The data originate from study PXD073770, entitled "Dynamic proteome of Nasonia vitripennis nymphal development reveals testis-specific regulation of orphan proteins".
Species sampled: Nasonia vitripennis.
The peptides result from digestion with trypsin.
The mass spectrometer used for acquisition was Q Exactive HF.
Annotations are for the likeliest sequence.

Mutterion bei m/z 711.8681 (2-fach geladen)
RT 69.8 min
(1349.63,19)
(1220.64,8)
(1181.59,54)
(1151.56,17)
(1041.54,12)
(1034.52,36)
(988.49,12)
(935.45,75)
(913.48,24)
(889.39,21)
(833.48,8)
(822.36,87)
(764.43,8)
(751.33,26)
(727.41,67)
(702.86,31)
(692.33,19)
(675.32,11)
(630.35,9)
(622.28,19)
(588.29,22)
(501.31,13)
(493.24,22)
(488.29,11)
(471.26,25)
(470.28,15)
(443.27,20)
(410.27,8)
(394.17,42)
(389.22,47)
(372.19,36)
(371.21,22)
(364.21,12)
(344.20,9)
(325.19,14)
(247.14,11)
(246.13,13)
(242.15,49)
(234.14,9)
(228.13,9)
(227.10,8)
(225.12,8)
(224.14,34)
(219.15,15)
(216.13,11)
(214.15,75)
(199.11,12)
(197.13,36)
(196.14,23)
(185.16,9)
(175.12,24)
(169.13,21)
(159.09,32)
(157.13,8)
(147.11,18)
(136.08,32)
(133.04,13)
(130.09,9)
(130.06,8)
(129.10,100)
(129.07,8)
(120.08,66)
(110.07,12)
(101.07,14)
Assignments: 147.11 = y1 +K, 234.14 = y2 +S, 394.17 = y3 +C(+57.02), 493.24 = y4 +V, 622.28 = y5 +E, 751.33 = y6 +E, 822.36 = y7 +A, 935.45 = y8 +I, 1034.52 = y9 +V, 1181.59 = y10 +F, 242.15 = b2 +QL, 389.22 = b3 +F, 488.29 = b4 +V, 129.10 = y1-H2O, 130.09 = y1-NH3, 216.13 = y2-H2O, 224.14 = b2-H2O, 225.12 = b2-NH3, 371.21 = b3-H2O, 372.19 = b3-NH3, 470.28 = b4-H2O, 471.26 = b4-NH3, 101.07 = a1, 214.15 = a2, 702.86 = prec-H2O++, 219.15 = internal FV-CO, 247.14 = internal FV, 120.08 = immonium F, 133.04 = immonium C(cam)
Rank 1: QLFVIAEEVC(+57.02)SK
Probability correct: 99%
Modifications: carbamidomethylation on C10
Calculated mass: 1421.7225 Da
Mass error: -0.6 ppm
Backbone bonds with an ion: 10 of 11